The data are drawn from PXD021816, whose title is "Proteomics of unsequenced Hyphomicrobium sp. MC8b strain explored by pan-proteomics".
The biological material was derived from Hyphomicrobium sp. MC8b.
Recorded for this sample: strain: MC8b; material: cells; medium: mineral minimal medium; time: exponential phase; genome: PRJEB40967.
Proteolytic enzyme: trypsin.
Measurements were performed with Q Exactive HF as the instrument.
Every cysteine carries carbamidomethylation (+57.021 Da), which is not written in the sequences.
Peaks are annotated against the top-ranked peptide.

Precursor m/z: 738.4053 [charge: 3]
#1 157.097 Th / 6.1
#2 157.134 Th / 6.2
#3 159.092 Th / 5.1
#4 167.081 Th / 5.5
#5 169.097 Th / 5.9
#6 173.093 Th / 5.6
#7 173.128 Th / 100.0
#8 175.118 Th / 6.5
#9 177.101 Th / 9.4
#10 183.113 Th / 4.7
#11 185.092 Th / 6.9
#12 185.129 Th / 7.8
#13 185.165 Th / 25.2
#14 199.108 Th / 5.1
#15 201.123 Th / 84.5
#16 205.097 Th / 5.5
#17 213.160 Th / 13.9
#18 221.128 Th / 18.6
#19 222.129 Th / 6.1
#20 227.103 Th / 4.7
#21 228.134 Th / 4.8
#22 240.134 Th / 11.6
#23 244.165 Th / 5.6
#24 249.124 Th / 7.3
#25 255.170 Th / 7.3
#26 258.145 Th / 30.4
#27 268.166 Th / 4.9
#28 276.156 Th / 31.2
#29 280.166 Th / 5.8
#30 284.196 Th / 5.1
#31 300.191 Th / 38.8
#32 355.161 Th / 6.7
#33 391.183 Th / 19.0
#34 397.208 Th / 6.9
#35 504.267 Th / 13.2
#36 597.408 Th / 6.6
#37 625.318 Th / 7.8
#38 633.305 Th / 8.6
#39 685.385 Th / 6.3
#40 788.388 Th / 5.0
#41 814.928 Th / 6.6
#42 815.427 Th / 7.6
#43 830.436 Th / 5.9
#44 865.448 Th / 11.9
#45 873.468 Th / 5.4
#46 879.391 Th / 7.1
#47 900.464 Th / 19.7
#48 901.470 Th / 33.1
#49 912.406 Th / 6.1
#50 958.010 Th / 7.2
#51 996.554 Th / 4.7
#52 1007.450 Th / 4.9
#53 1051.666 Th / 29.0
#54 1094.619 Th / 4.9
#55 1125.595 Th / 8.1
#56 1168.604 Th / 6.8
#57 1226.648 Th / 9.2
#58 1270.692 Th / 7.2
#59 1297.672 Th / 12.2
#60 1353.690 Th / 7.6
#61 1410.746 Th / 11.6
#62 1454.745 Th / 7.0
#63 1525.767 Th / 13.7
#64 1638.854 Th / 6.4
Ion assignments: 276.156 y2 | 391.183 y3 | 504.267 y4 | 633.305 y5 | 900.464 y8 | 1270.692 y11 | 685.385 y12++ | 814.928 y15++ | 865.448 y16++ | 201.123 b2 | 300.191 b3 | 258.145 y2-H2O | 183.113 b2-H2O | 173.128 a2 | 157.134 internal-IA-CO | 173.093 internal-AT | 185.129 internal-IA | 185.165 internal-IV-CO | 213.160 internal-IV | 268.166 internal-LPG | 284.196 internal-VIA | 397.208 internal-PGIE | 625.318 internal-PGIEID | 815.427 y15++ isotope
Match: SIVIATGSDVTRLPGIEIDEK
Estimated probability: 99%
Modifications: none | Precursor mass error: -0.5 ppm | Explained intensity: 58% | Bonds covered: 11 of 20 | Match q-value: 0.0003